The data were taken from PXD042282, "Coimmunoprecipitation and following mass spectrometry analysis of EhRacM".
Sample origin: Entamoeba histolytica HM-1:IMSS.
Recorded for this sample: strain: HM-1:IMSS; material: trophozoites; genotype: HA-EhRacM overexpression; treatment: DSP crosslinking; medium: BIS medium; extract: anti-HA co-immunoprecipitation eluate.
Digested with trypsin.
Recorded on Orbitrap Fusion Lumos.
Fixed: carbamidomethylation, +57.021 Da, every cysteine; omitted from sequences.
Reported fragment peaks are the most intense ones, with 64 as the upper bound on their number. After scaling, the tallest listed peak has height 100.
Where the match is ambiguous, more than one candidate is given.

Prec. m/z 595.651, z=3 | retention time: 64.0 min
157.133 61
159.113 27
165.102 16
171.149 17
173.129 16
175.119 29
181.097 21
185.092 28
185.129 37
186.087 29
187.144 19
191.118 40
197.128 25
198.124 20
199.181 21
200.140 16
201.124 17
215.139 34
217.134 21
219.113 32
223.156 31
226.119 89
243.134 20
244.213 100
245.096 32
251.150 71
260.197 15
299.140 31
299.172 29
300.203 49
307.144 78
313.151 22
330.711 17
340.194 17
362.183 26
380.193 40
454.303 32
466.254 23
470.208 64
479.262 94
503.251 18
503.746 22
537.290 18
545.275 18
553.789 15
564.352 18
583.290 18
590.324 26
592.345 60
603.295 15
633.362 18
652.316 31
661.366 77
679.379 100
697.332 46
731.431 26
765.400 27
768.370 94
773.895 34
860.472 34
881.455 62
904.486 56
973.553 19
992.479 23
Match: HLEVISPQIANIYCK [confident, 99%]
Elemental formula: C80H129N21O23S | Explained intensity: 62% | Cleavages seen: 11 of 14 | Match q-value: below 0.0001 | Measured neutral mass: 1783.931 Da
Matched peaks: 157.133: int. IA-CO | 173.129: int. IS-CO | 185.092: int. SP | 185.129: int. IA | 186.087: int. AN | 198.124: int. PQ-CO | 201.124: int. IS | 215.139: int. LE-CO | 223.156: a2+ | 226.119: int. PQ | 243.134: int. LE | 251.150: b2+ | 299.172: int. IAN | 307.144: y2+ | 313.151: int. SPQ | 340.194: b6++ | 362.183: b3-H2O+ | 380.193: b3+ | 470.208: y3+ | 479.262: b4+ | 545.275: y9-NH3++ | 553.789: y9++ | 564.352: a5+ | 583.290: y4+ | 592.345: b5+ | 661.366: b6-H2O+ | 679.379: b6+ | 697.332: y5+ | 768.370: y6+ | 881.455: y7+ | 904.486: b8+ | 992.479: y8-NH3+